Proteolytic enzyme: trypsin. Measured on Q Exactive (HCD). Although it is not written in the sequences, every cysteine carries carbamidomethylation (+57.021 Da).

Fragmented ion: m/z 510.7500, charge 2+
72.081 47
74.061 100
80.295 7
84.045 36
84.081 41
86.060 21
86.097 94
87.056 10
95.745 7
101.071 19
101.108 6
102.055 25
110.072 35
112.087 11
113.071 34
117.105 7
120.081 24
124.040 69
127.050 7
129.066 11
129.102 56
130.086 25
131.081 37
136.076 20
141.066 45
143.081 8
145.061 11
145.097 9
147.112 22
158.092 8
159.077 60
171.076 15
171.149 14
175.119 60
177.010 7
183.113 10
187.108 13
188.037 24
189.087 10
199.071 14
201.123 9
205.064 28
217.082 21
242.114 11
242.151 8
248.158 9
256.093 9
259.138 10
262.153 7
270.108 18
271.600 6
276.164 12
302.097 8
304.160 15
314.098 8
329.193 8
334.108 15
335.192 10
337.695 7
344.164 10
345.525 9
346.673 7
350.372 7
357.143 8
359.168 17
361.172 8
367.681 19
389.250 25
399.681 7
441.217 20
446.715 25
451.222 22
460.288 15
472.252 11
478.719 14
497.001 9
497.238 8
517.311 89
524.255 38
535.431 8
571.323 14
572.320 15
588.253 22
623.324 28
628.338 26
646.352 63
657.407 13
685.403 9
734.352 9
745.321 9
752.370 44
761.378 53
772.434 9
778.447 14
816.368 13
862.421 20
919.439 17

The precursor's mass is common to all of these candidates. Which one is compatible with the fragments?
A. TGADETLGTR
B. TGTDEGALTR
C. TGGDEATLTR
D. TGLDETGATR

Candidate B: TGTDEGALTR.

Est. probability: 99%
Identified fragments: 175.119 y1, 276.164 y2, 389.250 y3, 460.288 y4, 517.311 y5, 646.352 y6, 761.378 y7, 862.421 y8, 919.439 y9, 159.077 b2, 158.092 y1-17, 259.138 y2-17, 628.338 y6-18, 451.222 y9-18^2, 141.066 b2-18, 242.114 b3-18, 357.143 b4-18, 74.061 a1, 131.081 a2, 242.151 int(GAL), 302.097 int(DEG), 84.045 Imm-E-18, 86.097 Imm-L/I, 102.055 Imm-E, 112.087 Imm-R-17